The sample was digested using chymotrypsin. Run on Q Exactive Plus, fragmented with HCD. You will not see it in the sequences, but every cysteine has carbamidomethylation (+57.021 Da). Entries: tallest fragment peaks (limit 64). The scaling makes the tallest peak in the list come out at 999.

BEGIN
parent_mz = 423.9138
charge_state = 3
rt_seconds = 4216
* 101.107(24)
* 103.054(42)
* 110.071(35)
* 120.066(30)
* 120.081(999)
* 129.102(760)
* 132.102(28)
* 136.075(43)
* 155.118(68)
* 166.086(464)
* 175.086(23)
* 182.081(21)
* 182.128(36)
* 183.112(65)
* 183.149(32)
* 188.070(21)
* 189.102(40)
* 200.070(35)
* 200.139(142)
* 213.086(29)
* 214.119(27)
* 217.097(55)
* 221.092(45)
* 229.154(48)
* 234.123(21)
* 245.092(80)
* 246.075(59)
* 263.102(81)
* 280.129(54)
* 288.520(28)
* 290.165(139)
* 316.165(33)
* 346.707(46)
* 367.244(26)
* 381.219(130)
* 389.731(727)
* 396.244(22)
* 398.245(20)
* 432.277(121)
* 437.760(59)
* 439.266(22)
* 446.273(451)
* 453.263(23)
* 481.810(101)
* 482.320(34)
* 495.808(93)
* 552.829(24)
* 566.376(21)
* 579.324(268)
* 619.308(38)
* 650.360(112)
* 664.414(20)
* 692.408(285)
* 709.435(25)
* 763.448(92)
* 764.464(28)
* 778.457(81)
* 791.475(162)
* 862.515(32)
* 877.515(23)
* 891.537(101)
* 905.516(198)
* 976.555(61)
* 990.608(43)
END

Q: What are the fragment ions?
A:
166.086 → y1 +F
280.129 → y2 +N
200.139 → b2 +KA
566.376 → b5 +PIR
778.457 → b7 +PD
389.731 → b7^2+
891.537 → b8 +I
446.273 → b8^2+
990.608 → b9 +V
495.808 → b9^2+
552.829 → b10^2+ +N
263.102 → y2-NH3
182.128 → b2-H2O
183.112 → b2-NH3
381.219 → b7-NH3^2+
437.760 → b8-NH3^2+
101.107 → a1
213.086 → internal-PD
214.119 → internal-VN
367.244 → internal-PIR
579.324 → internal-PIRPD
692.408 → internal-PIRPDI
120.081 → Imm-F

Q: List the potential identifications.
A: KAPIRPDIVNF
Match probability: 0.99
Runners-up: none in contention

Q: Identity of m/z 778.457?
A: m/z 778.457 is labelled b7, which refers to the first 7 residues (KAPIRPD), charge 1+.

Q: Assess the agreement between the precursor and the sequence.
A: The m/z should be 423.9153 in theory, so the error is -3.6 ppm.